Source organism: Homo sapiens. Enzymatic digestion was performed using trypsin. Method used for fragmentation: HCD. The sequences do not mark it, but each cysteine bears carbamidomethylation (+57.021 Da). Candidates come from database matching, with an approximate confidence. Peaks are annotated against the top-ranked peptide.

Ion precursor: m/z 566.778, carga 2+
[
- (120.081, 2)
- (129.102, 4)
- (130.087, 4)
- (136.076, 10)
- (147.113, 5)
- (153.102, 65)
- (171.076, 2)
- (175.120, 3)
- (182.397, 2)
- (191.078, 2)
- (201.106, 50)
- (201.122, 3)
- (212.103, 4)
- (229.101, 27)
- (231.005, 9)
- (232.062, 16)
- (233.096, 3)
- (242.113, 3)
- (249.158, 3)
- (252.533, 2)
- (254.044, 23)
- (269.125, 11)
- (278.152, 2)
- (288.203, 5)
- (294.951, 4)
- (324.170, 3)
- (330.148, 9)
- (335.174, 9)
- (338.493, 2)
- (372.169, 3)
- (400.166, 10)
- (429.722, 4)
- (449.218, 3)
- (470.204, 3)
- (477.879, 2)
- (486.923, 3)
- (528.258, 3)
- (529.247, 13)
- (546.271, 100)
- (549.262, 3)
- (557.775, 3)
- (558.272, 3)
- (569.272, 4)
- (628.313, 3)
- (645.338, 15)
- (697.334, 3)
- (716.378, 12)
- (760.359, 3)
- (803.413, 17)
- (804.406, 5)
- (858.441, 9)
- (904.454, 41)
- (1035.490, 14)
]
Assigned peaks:
- 546.271: y(5)
- 201.106: a(2)
- 904.454: y(9)
- 229.101: b(2)
- 803.413: y(8)
- 645.338: y(6)
- 1035.490: y(10)
- 529.247: y(5)-NH3
- 716.378: y(7)
- 269.125: internal PNG
- 400.166: internal PNGM
- 330.148: b(3)
- 335.174: y(3)
- 147.113: y(1)
- 569.272: b(6)-H2O
- 129.102: y(1)-H2O
- 130.087: y(1)-NH3
- 212.103: internal PN
- 558.272: p-H2O++ iso1
- 628.313: y(6)-NH3
- 557.775: p-H2O++
- 449.218: y(4)
- 470.204: b(5)-H2O
- 233.096: internal MT
- 278.152: y(2)
Suggested sequence: PMTSAVPNGMK
Match probability: 99%
PTMs: none | Molecular formula: C47H81N13O15S2 | Calculated mass: 1131.5417 Da | Share of listed intensity explained: 65% | Neutral mass: 1131.541 Da | Stretches of unproven order: none